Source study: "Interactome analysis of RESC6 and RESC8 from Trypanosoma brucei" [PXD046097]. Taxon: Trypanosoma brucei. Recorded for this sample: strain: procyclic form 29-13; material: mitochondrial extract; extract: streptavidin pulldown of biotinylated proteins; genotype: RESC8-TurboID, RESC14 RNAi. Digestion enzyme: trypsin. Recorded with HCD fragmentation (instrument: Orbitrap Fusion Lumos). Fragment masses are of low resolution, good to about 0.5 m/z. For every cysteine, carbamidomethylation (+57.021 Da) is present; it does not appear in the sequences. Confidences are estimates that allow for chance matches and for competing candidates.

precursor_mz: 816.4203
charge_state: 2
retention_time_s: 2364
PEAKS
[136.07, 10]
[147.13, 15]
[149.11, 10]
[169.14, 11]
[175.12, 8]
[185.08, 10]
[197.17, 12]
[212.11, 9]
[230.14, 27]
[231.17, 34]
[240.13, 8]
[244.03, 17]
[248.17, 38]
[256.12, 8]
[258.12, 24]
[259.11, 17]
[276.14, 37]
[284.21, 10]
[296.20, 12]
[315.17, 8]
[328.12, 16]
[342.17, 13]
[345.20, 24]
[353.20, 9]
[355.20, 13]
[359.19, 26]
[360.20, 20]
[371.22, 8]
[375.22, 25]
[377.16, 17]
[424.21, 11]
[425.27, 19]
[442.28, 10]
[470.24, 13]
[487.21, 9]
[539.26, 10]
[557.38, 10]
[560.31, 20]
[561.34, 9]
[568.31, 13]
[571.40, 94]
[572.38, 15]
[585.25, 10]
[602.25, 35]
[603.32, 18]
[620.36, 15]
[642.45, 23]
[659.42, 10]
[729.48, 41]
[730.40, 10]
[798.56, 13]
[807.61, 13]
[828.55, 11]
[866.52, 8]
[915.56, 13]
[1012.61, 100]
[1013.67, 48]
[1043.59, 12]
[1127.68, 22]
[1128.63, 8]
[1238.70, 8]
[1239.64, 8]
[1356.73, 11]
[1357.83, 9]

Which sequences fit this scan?
QFTQDPSVSAPVVEK [99%]

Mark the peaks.
y1 +K 147.13
y3 +VE 375.22
y5 +PV 571.40
y6 +A 642.45
y7 +S 729.48
y8 +V 828.55
y9 +S 915.56
y10 +P 1012.61
y11 +D 1127.68
b3 +QFT 377.16
b5 +QD 620.36
y12-NH3 1238.70
b2-H2O 258.12
b3-H2O 359.19
b4-H2O 487.21
b5-H2O 602.25
b10-H2O 1043.59
a2 248.17
b2 or y2 276.14
y13 or b13 1356.73
precursor-H2O^2 807.61
y5+i 572.38
y7+i 730.40
y10+i 1013.67
y11+i 1128.63

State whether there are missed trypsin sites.
None.